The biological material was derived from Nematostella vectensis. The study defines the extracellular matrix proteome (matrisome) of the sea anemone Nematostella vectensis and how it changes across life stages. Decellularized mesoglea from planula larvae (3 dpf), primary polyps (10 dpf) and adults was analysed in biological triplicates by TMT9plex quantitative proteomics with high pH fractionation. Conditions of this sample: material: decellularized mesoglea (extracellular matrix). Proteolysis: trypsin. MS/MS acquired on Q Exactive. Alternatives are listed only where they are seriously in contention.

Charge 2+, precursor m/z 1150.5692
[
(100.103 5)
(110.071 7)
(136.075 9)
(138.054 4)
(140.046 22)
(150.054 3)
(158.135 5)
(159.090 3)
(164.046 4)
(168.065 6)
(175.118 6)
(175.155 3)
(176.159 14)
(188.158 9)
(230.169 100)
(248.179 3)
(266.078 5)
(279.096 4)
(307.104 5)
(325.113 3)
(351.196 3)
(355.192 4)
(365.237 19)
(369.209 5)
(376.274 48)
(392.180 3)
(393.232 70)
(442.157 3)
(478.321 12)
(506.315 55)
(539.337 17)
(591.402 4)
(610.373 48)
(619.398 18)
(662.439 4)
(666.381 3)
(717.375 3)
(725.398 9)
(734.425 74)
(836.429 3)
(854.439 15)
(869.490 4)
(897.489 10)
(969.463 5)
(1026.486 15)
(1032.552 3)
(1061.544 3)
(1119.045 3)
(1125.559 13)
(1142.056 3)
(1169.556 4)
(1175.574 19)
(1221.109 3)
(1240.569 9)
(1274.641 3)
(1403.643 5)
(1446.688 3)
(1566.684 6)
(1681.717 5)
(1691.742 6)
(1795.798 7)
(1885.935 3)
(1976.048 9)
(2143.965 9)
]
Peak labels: 136.08 -> Y immonium, 230.17 -> intact tag, 279.10 -> int DY, 365.24 -> a1, 376.27 -> y1, 392.18 -> int IDY, 393.23 -> b1, 442.16 -> int DYY, 478.32 -> a2, 506.32 -> b2, 539.34 -> y2, 591.40 -> a3, 610.37 -> y3, 619.40 -> b3, 725.40 -> y4, 734.43 -> b4, 836.43 -> y5-H2O, 854.44 -> y5, 869.49 -> a5, 897.49 -> b5, 969.46 -> y6, 1026.49 -> y7, 1125.56 -> y8, 1142.06 -> precursor-NH3 2+, 1175.57 -> b7, 1240.57 -> y9, 1274.64 -> b8, 1403.64 -> y10, 1446.69 -> b10, 1681.72 -> y12
Best candidate: [TMT6plex]-YIIDYYDVGDEDAYK[TMT6plex] (0.99)
Mods: a TMT 6/10/11-plex tag on the N-terminus and a TMT 6/10/11-plex tag on K15; Molecular formula: C101[13C]8H156N18[15N]2O34; Calculated mass: 2299.1302 Da; Precursor error: -2.8 ppm; Intensity explained: 77%; Bonds covered: 14 of 14; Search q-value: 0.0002; Measured neutral mass: 2299.124 Da